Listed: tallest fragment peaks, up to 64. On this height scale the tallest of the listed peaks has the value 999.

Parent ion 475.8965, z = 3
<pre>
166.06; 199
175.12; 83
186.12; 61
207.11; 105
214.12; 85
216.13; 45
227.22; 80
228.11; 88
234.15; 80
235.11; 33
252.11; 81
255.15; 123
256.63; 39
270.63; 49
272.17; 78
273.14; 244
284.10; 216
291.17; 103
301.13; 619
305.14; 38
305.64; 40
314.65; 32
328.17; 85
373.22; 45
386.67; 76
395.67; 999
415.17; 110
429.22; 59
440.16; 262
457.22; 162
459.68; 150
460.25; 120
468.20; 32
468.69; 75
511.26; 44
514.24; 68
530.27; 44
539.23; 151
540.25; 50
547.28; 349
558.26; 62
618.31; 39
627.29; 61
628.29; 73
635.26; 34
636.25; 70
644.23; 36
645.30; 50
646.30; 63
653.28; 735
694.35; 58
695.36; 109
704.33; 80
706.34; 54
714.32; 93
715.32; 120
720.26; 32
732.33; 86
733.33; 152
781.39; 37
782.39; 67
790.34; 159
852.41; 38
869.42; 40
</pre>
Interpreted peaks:
175.12,y1
272.17,y2
373.22,y3
460.25,y4
547.28,y5
694.35,y6
781.39,y7
328.17,b3
457.22,b4
558.26,b5
645.30,b6
732.33,b7
255.15,y2-NH3
540.25,b5-H2O
270.63,b5-H2O++
627.29,b6-H2O
714.32,b7-H2O
429.22,a4
530.27,a5
704.33,a7
Peptide call: RGNETSSFSSTPR
Assignment confidence: very high, 99%
Calculated monoisotopic mass: 1424.6644 Da; Precursor mass error: +2.3 ppm; Intensity explained: 23%; Backbone bonds with an ion: 10 of 12; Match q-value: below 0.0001; Taxon: Danio rerio; Observed mass: 1424.668 Da; Residues the ladder does not order: R1-N3

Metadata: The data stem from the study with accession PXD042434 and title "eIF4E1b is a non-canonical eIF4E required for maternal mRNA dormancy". This one is from Danio rerio. Digested with trypsin. The peptide ions were fragmented by HCD.